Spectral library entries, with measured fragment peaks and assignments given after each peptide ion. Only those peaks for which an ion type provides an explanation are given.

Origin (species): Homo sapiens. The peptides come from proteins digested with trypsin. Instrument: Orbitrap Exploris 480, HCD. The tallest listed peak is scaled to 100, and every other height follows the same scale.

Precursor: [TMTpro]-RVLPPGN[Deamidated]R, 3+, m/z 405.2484
112.087	18	R-NH3 immonium
157.108	5	y1-H2O
158.092	20	y1-NH3
175.119	100	y1
231.161	34	b1++
270.108	4	internal PGN[Deamidated]
271.140	12	y5++
272.135	16	y2-H2O
273.119	9	y2-NH3
290.145	25	y2
305.214	63	tag ion
337.237	16	b3++
347.167	6	y3
367.161	12	internal PPGN[Deamidated]
385.764	6	b4++
427.194	5	y4-NH3
444.219	32	y4
462.800	4	b6++
520.316	13	b7++
524.242	10	y5-NH3
541.272	46	y5
543.357	29	b2-NH3
654.356	15	y6
656.441	12	b3-NH3
753.424	18	y7
ID confidence: very high

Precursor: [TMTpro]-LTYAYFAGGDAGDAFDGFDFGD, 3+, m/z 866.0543
120.081	100	F immonium
136.075	46	Y immonium
173.055	3	y2-H2O
177.102	3	internal GF-CO
186.087	1	internal AGG
187.071	1	internal DA
191.066	3	y2
191.117	3	internal FA-CO
205.097	4	internal GF
207.112	1	internal YA-CO
219.112	5	internal FA
230.077	2	internal GGD
235.107	8	internal YA
244.093	5	internal GDA
263.102	6	internal FD
276.133	1	internal FAG
283.143	2	internal YF-CO
301.114	6	internal AGGD
305.214	5	tag ion
311.138	1	internal YF
315.130	1	internal AGDA
320.123	6	y3-H2O
338.134	4	y3
390.303	3	a1
410.170	1	internal FDF
418.298	9	b1
435.150	7	y4-H2O
439.197	2	internal YFAG
501.333	1	b2-H2O
519.345	7	b2
582.217	5	y5-H2O
639.241	2	y6-H2O
654.415	1	a3
664.397	2	b3-H2O
682.408	19	b3
725.452	3	a4
753.445	56	b4
754.269	1	y7-H2O
772.277	1	y7
888.511	5	a5
916.508	45	b5
919.342	1	y8
1035.579	2	a6
1063.576	10	b6
1134.613	5	b7
1191.638	2	b8
ID confidence: very high

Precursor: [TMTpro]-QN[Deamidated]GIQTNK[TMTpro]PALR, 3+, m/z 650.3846
175.118	100	y1
288.202	53	y2
305.213	76	tag ion
433.272	32	b1
456.292	20	y4
548.299	44	b2
605.320	13	b3
644.711	11	prec-NH3+++
701.381	10	b4-NH3
701.428	56	y10++
718.404	17	b4
747.429	10	b8++
758.938	22	y11++
759.439	27	y11++ 13C
822.969	11	b10-NH3++
1401.850	11	y10
1516.872	11	y11
1517.885	11	y11 13C
ID confidence: very high